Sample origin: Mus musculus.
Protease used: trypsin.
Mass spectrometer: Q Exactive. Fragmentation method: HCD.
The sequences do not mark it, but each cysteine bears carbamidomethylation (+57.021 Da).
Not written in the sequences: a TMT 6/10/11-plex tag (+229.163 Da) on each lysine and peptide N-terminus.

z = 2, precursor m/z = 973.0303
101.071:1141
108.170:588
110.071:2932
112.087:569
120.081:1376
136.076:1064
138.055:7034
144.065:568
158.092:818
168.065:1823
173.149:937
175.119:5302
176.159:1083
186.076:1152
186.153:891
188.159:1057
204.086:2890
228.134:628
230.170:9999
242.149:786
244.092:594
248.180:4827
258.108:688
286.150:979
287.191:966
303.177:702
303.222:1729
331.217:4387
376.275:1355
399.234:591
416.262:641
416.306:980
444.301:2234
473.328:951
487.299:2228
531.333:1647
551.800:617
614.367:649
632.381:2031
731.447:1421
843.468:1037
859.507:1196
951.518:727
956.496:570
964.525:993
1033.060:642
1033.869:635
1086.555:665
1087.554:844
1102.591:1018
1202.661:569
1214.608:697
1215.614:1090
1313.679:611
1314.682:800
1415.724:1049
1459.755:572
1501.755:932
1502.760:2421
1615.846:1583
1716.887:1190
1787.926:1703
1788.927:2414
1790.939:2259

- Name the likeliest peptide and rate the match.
  TLSTVQNEVQEALQR
Certainty: very high

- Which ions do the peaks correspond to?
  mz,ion
101.071,imm(Q)
112.087,imm(R-NH3)
158.092,y1-NH3
175.119,y1
230.170,tag ion
286.150,y2-NH3
303.177,y2
303.222,a1
331.217,b1
399.234,y3-NH3
416.262,y3
416.306,a2
444.301,b2
487.299,y4
531.333,b3
614.367,b4-H2O
632.381,b4
731.447,b5
843.468,y7
859.507,b6
1086.555,y9
1087.554,y9 isotope
1102.591,b8
1214.608,y10
1313.679,y11
1314.682,y11 isotope
1501.755,y13

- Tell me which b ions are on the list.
  b1, b2, b3, b4, b5, b6 and b8.

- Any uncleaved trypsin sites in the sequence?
  No.

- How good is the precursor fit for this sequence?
  Calculation gives m/z 973.0312, hence an error of -1.0 ppm.

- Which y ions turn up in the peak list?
  y1, y2, y3, y4, y7, y9, y10, y11 and y13.